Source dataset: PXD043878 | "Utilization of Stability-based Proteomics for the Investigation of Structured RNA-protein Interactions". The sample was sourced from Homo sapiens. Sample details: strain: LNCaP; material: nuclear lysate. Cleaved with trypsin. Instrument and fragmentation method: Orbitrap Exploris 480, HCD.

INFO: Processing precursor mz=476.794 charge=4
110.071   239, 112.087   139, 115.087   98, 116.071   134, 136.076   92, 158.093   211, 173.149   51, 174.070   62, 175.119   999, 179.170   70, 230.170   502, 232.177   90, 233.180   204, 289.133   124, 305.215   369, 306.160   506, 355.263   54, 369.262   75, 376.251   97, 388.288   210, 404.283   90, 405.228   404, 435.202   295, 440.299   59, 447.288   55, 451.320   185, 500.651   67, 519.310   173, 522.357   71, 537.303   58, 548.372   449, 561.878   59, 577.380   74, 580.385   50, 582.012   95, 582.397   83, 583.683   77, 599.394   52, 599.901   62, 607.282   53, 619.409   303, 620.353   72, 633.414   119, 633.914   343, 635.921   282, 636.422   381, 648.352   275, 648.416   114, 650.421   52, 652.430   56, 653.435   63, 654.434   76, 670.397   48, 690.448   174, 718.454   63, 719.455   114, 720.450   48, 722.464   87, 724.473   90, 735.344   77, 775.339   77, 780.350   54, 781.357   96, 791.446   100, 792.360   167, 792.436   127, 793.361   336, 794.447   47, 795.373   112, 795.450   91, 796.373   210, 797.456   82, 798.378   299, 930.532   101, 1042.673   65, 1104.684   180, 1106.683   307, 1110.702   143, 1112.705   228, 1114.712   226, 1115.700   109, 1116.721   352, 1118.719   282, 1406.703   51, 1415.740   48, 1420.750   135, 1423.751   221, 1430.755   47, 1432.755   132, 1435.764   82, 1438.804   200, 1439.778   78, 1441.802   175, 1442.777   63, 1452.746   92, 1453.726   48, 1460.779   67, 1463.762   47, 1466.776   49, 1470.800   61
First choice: [TMTpro]-K[TMTpro]K[TMTpro]QSDVMR [0.99]
Chemical formula: C64[13C]21H149N17[15N]6O22S; Calculated monoisotopic mass: 1903.1495 Da; Share of listed intensity explained: 20%; Bonds covered: 6 of 7; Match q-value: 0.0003; Protein: Large ribosomal subunit protein eL15 (RPL15, P61313); Protein's organism: Homo sapiens; Measured neutral mass: 1903.147 Da; Residues whose order the peaks leave open: S4-D5
Assigned peaks: 112.087 [imm. R-NH3] | 158.093 [y1-NH3] | 175.119 [y1] | 289.133 [y2-NH3] | 305.215 [whole tag] | 306.160 [y2] | 369.262 [b1 2+] | 405.228 [y3] | 500.651 [b5 3+] | 607.282 [y5] | 735.344 [y6]